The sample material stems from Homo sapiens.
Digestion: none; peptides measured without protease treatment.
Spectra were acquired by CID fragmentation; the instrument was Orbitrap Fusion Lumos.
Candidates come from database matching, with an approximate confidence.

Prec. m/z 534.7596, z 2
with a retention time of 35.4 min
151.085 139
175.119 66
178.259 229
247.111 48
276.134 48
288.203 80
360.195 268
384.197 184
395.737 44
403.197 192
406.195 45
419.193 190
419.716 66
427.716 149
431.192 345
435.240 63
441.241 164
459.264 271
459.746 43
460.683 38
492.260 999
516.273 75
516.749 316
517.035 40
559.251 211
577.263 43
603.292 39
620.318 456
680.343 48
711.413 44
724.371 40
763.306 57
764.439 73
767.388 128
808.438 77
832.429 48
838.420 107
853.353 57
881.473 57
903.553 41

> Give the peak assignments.
y1 +R: 175.119
y2 +L: 288.203
y3 +M(+15.99): 435.240
y4 +G: 492.260
y5 +Q: 620.318
y6 +F: 767.388
y6^2: 384.197
y7 +A: 838.420
y7^2: 419.716
b5: 577.263
y5-NH3: 603.292
b4-H2O: 431.192
b5-H2O: 559.251
b7-H2O: 763.306
internal FQ: 276.134

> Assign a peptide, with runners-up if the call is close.
1. ETAFQGM(+15.99)LR (confidence 0.99)

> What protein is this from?
Induced myeloid leukemia cell differentiation protein Mcl-1 (MCL1, Q07820), residues 225 to 233.

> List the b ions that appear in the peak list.
b5.